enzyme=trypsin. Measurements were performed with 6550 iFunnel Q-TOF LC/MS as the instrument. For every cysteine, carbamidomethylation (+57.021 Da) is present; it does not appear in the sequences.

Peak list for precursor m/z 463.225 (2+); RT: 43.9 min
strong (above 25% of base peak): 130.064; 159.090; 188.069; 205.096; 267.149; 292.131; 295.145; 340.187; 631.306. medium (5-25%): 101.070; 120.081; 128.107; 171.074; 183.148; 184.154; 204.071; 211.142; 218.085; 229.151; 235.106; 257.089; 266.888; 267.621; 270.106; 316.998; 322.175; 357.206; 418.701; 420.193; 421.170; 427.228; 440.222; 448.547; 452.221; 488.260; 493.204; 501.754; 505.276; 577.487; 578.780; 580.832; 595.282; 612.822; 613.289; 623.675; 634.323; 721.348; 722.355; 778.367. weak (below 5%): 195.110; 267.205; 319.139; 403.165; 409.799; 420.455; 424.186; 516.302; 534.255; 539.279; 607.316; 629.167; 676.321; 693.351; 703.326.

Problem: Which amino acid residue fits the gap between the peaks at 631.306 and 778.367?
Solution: A difference of 147.061 is observed; it matches phenylalanine (F), residue mass 147.068.

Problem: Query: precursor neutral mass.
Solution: That works out to 924.435 Da: (m/z − 1.00728) × 2.

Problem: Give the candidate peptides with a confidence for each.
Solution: FFPLESW
Confidence in the match: 99%
Other candidates: none

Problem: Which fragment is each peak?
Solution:
- immonium F, 120.081
- immonium W, 159.090
- y1, 205.096
- a2, 267.149
- y2, 292.131
- b2, 295.145
- int(PLE-18), 322.175
- int(PLE), 340.187
- y3-18, 403.165
- y3, 421.170
- b4, 505.276
- y4, 534.255
- y5-18, 613.289
- y5, 631.306
- b5, 634.323
- b6, 721.348
- y6, 778.367

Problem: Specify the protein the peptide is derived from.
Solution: D-dopachrome decarboxylase (DDT, P30046), residues 100 to 106.

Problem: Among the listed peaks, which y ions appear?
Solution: y1, y2, y3, y4, y5 and y6.